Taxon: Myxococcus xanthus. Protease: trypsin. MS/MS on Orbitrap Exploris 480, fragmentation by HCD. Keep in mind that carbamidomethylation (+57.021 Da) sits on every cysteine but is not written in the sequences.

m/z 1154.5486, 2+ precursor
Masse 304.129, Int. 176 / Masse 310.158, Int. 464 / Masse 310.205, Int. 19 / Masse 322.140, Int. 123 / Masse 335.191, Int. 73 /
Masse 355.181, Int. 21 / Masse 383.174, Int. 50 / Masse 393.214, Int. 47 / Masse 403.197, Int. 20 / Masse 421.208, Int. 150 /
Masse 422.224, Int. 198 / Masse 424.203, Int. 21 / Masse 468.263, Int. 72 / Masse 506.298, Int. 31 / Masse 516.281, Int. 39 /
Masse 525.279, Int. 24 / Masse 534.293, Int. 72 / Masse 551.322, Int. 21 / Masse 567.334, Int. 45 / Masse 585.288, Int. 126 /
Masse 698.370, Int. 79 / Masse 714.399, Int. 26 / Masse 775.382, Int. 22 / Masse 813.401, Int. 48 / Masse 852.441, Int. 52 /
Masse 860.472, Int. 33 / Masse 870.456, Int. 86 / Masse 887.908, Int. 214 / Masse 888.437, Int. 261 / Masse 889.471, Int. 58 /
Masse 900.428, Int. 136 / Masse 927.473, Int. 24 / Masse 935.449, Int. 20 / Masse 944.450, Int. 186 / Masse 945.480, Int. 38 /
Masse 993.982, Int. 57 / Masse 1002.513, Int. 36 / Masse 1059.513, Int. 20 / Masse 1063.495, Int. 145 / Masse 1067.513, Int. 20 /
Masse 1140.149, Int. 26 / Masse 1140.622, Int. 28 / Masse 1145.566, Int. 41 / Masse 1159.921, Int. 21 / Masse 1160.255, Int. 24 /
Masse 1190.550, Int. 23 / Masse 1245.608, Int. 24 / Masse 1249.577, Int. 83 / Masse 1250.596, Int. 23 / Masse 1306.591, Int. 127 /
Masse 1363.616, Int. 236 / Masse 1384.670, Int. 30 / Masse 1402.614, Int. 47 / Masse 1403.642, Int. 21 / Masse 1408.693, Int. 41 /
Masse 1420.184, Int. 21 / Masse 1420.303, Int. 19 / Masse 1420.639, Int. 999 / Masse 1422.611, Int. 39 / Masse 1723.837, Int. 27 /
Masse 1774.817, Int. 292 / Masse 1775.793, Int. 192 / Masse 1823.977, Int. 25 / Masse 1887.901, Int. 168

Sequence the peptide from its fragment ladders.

The precursor has m/z 1154.5486 and charge 2+, which gives a neutral mass of 2307.083 Da.

y series, read from the C-terminus, beginning at water plus a proton (19.018):
y(n) 335.191: +316.173 = a gap that this step does not resolve
y(n) 422.224: +87.033 = S
y(n) 585.288: +163.064 = Y
y(n) 698.370: +113.082 = L/I
y(n) 813.401: +115.031 = D
y(n) 900.428: +87.027 = S
y(n) 1063.495: +163.067 = Y
y(n) 1249.577: +186.082 = W
y(n) 1306.591: +57.014 = G
y(n) 1363.616: +57.025 = G
y(n) 1420.639: +57.023 = G
y(n) 1774.817: +354.178 = K(+226.08)
y(n) 1887.901: +113.084 = L/I
From the final y ion to the full peptide (MH+): 420.19 = a gap that this step does not resolve

b ions read from the N-terminal end; the starting point is a proton (1.007):
b(n) 322.140: +321.133 = a gap that this step does not resolve
b(n) 421.208: +99.068 = V
b(n) 534.293: +113.085 = L/I
b(n) 945.480: +411.187 = a gap that this step does not resolve
b(n) 1002.513: +57.033 = G
b(n) 1245.608: +243.095 = a gap consistent with D + Q, or E + N, or G + W

Combined: [gap 321.133]VLK(bio)GGGWYSDLYS[gap 316.173]. These steps give only the mass of each gap. Any L could be I.

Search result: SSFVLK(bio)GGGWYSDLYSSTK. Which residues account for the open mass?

SSF accounts for the 321.133 gap (calc. 321.132).
STK accounts for the 316.173 gap (calc. 316.175).
The whole peptide comes to 2307.088 Da, against 2307.083 measured.

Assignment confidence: 0.90
Peak labels:
335.191	y3
422.224	y4
585.288	y5
698.370	y6
813.401	y7
900.428	y8
1063.495	y9
1249.577	y10
1306.591	y11
1363.616	y12
1420.639	y13
1774.817	y14
887.908	y14^2
1887.901	y15
944.450	y15^2
993.982	y16^2
1067.513	y17^2
322.140	b3
421.208	b4
534.293	b5
945.480	b7
1002.513	b8
1059.513	b9
1245.608	b10
1408.693	b11
1723.837	b14
1402.614	y13-H2O
935.449	y15-H2O^2
304.129	b3-H2O
403.197	b4-H2O
516.281	b5-H2O
870.456	b6-H2O
927.473	b7-H2O
393.214	a4
506.298	a5
468.263	internal LK(bio)
567.334	internal VLK(bio)
714.399	internal FVLK(bio)